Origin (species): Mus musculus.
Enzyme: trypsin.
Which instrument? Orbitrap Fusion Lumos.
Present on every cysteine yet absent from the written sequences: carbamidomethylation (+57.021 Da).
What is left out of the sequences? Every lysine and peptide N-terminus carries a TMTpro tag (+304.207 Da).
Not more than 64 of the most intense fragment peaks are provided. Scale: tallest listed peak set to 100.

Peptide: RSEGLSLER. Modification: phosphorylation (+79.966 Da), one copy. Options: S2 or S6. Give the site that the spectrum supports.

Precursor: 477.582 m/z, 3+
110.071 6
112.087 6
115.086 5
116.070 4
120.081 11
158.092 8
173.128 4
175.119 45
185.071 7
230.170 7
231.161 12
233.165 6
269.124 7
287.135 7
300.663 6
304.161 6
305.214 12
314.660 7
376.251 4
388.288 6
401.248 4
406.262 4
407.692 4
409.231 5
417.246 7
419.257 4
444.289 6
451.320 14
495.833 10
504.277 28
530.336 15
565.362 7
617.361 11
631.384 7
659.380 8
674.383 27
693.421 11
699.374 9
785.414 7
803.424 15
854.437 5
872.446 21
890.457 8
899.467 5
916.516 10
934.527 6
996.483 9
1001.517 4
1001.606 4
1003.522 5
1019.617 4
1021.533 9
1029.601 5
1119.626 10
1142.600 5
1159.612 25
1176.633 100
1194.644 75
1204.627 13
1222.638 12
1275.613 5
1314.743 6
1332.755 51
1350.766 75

S2, not S6, is consistent with y4 at 504.277, y6 at 674.383 and y7 at 803.424. The peptide is RS(+79.97)EGLSLER, with the modification on S2.

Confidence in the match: 0.99
Identified fragments: y1 at 175.119, y4 at 504.277, y6 at 674.383, y8-H3PO4 at 872.446, b2-H3PO4 at 530.336, y7 at 803.424, b1(2+) at 231.161, cleaved tag at 305.214, y5 at 617.361, b6-H3PO4 at 916.516, b6-H2O at 996.483, b3-H3PO4 at 659.380, y1-NH3 at 158.092, b2(2+) at 314.660, y7-H2O at 785.414, y3 at 417.246, y2-NH3 at 287.135, y2 at 304.161, immonium R-NH3 at 112.087, b7-H3PO4 at 1029.601, b4(2+) at 407.692